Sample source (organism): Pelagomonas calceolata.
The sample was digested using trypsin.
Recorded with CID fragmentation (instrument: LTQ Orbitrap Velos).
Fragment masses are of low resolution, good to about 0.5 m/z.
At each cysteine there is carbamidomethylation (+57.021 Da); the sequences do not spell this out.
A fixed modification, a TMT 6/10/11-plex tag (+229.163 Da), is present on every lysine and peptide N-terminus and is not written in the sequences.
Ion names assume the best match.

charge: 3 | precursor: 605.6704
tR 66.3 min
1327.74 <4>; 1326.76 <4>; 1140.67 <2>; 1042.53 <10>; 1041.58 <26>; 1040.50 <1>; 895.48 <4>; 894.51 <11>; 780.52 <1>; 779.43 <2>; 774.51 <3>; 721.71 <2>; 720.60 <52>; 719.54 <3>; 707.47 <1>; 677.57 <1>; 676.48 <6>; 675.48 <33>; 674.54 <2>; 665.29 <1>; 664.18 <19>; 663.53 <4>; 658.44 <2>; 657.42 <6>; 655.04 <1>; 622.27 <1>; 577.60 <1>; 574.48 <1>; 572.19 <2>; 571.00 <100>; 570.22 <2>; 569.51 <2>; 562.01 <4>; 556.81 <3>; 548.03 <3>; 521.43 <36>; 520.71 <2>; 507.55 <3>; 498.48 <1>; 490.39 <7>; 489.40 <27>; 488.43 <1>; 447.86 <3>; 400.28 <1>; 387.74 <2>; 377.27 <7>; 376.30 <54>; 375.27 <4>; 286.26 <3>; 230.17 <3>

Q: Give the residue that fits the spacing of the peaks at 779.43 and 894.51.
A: The match is aspartate (D): gap 115.08, residue mass 115.03.

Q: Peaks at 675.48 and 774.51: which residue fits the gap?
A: Gap 99.03: valine (V), residue mass 99.07.

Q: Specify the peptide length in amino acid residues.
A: 12 residues in total.

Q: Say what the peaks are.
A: 376.30: y1 +K, 489.40: y2 +L, 675.48: y4 +AD, 774.51: y5 +V, 400.28: b2 +GL, 779.43: b5 +TYD, 894.51: b6 +D, 447.86: b6 2+, 1041.58: b7 +F, 521.43: b7 2+, 1140.67: b8 +V, 571.00: b8 2+, 1326.76: b10 +AD, 664.18: b10 2+, 720.60: b11 2+ +L, 657.42: y4-H2O, 562.01: b8-H2O 2+, 377.27: y1 isotope, 490.39: y2 isotope, 658.44: y4-H2O isotope, 676.48: y4 isotope, 780.52: b5 isotope, 895.48: b6 isotope, 1042.53: b7 isotope, 1327.74: b10 isotope

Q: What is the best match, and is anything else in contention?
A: GLTYDDFVADLK
Estimated confidence: 0.99

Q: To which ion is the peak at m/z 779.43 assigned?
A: The annotation at m/z 779.43 is b5, which stands for the first 5 residues (GLTYD), charge 1+.

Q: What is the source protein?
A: ferredoxin--NADP(+) reductase (PECAL_5P26890, A0A8J2SVJ3), residues 371 to 382; number of other genes with the same peptide: 1.

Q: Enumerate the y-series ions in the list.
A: y1, y2, y4 and y5.

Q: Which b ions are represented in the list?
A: b2, b5, b6, b7, b8, b10 and b11.